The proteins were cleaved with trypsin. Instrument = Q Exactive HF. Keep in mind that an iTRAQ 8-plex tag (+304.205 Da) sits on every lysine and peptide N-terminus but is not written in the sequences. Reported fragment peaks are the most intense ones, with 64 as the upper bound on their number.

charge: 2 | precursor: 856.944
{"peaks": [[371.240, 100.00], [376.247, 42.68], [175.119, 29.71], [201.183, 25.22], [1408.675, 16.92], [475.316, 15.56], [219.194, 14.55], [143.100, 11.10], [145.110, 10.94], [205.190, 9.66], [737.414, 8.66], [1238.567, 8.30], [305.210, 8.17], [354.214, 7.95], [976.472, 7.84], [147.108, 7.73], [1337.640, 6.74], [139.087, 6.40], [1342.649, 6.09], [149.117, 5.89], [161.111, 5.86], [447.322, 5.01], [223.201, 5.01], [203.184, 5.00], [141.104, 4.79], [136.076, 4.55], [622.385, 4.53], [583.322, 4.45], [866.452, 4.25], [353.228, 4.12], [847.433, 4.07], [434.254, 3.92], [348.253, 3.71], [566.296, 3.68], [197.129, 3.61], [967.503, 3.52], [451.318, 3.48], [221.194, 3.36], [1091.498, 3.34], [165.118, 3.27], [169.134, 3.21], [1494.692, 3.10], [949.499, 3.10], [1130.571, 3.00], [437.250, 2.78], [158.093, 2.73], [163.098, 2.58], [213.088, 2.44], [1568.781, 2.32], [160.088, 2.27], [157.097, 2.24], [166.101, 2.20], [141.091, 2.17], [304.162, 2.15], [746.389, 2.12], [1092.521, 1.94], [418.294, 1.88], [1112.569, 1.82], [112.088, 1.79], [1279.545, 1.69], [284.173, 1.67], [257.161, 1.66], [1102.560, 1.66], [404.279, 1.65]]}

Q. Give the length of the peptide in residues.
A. Length: 12 residues.

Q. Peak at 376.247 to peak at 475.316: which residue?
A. Measured gap 99.069 versus residue mass 99.068: a match to valine (V).

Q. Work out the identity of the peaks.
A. 371.240 is y3 | 376.247 is b1 | 175.119 is y1 | 475.316 is b2 | 737.414 is b4 | 1238.567 is y10 | 305.210 is intact tag | 354.214 is y3-NH3 | 976.472 is y8 | 1337.640 is y11 | 1342.649 is b9 | 447.322 is a2 | 136.076 is imm Y | 622.385 is b3 | 583.322 is y5 | 866.452 is b5 | 353.228 is y3-H2O | 847.433 is y7 | 348.253 is a1 | 566.296 is y5-NH3 | 197.129 is int(PV) | 967.503 is b6 | 1091.498 is y9 | 169.134 is int(PV-CO) | 949.499 is b6-H2O | 1130.571 is b7 | 158.093 is y1-NH3 | 213.088 is int(PD) | 746.389 is y6 | 1112.569 is b7-H2O | 112.088 is imm R-NH3 | 257.161 is y2-NH3

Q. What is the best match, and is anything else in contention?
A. AVFDETYPDPVR
Posterior probability: 0.99

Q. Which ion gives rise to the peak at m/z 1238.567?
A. The signal at m/z 1238.567 is annotated y10: the last 10 residues (FDETYPDPVR), charge 1+.

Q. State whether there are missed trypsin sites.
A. No missed sites.